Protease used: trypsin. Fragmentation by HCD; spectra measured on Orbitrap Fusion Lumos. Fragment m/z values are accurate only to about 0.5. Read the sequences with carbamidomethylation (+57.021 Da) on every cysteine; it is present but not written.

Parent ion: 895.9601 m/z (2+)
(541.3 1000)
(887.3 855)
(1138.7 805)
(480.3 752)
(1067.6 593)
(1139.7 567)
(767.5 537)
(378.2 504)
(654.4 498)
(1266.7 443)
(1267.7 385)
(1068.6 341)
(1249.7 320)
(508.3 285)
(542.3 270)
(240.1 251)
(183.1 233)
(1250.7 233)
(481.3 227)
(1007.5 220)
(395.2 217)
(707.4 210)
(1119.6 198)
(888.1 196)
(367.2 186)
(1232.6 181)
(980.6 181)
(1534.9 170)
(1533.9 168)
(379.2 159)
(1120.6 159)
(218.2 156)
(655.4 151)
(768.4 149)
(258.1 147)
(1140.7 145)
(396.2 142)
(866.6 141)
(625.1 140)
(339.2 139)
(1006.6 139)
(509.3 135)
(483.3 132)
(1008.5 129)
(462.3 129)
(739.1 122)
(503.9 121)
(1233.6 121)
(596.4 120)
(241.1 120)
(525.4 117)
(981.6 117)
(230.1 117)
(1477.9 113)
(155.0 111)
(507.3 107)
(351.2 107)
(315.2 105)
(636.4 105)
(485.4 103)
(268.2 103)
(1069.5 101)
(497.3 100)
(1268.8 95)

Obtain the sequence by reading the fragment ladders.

Since the precursor at m/z 895.9601 has charge 2+, its neutral mass is 1789.906 Da.

Starting from water plus a proton (19.018), the y series reads from the C-terminus:
y2 218.2: +199.2 = a mass that would fit A + K/Q
y3 378.2: +160.0 = C(+57.02)
y4 541.3: +163.1 = Y
y5 654.4: +113.1 = L/I
y6 767.5: +113.1 = L/I
y7 866.6: +99.1 = V
y8 980.6: +114.0 = N
y9 1067.6: +87.0 = S
y10 1138.7: +71.1 = A
y11 1266.7: +128.0 = K/Q
y 1533.9: +267.2 = an open gap
Gap between the last y ion and the whole peptide (MH+): 257.0 = a mass that would fit A + W, or C(+57.02) + P, or E + K/Q, or R + T

From a start of one proton (1.007), the b ions read from the N-terminal end:
b2 258.1: +257.1 = a mass that would fit A + W, or C(+57.02) + P, or E + K/Q, or R + T
b3 315.2: +57.1 = G
b5 525.4: +210.2 = a mass that would fit L/I + P

These singly charged ions give only part of the sequence: <gap 257.1>G<gap 210.2>(K/Q)ASNVLLYC<gap 199.2>. L stands for leucine or isoleucine, which have the same mass.

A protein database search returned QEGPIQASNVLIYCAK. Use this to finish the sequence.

257.1 = QE (calculated 257.101)
210.2 = PI (calculated 210.137)
199.2 = AK (calculated 199.132)
Its calculated mass is 1789.903 Da, and the precursor gives 1789.906.

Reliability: 99%
Assignments: 218.2 -> y2, 378.2 -> y3, 541.3 -> y4, 654.4 -> y5, 767.5 -> y6, 866.6 -> y7, 980.6 -> y8, 1067.6 -> y9, 1138.7 -> y10, 1266.7 -> y11, 739.1 -> y13²⁺, 1533.9 -> y14, 258.1 -> b2, 315.2 -> b3, 525.4 -> b5, 1249.7 -> y11-NH3, 240.1 -> b2-H2O, 395.2 -> b4-NH3, 507.3 -> b5-H2O, 508.3 -> b5-NH3, 707.4 -> b7-NH3, 1006.6 -> b10-H2O, 1007.5 -> b10-NH3, 1119.6 -> b11-H2O, 1232.6 -> b12-H2O, 230.1 -> a2, 497.3 -> a5, 636.4 -> b6-NH3 or y5-H2O, 887.3 -> prec-H2O²⁺, 379.2 -> y3+i, 542.3 -> y4+i, 655.4 -> y5+i, 768.4 -> y6+i, 981.6 -> y8+i, 1008.5 -> b10-NH3+i, 1068.6 -> y9+i, 1139.7 -> y10+i, 1233.6 -> b12-H2O+i, 1267.7 -> y11+i, 1534.9 -> y14+i